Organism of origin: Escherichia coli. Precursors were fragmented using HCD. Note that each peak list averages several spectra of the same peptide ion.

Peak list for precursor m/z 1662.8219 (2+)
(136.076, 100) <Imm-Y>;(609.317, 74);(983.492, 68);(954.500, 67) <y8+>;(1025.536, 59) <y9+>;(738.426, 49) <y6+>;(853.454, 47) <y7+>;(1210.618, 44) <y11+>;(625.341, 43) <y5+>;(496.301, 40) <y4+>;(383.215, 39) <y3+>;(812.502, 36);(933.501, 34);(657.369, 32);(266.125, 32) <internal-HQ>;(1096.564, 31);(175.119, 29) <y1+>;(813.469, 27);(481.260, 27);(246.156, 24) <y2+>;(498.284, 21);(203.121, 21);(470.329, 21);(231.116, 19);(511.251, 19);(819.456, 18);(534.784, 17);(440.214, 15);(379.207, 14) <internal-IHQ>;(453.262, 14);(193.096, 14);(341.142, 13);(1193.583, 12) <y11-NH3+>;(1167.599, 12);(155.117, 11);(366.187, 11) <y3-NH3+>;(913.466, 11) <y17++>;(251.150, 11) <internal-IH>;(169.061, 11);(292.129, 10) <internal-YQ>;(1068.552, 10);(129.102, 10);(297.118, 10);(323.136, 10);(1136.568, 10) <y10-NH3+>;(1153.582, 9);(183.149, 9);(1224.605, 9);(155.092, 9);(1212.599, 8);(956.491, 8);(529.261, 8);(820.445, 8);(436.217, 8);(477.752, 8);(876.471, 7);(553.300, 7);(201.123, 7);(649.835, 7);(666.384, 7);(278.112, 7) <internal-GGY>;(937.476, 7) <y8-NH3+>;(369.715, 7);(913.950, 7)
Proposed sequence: FC[+57.0215]LPNSRVM[+15.9949]IHQPLGGYQGQATDIEIHAR (leaning); FC[+57.0215]LPNSRVMIH[+15.9949]QPLGGYQGQATDIEIHAR (doubtful)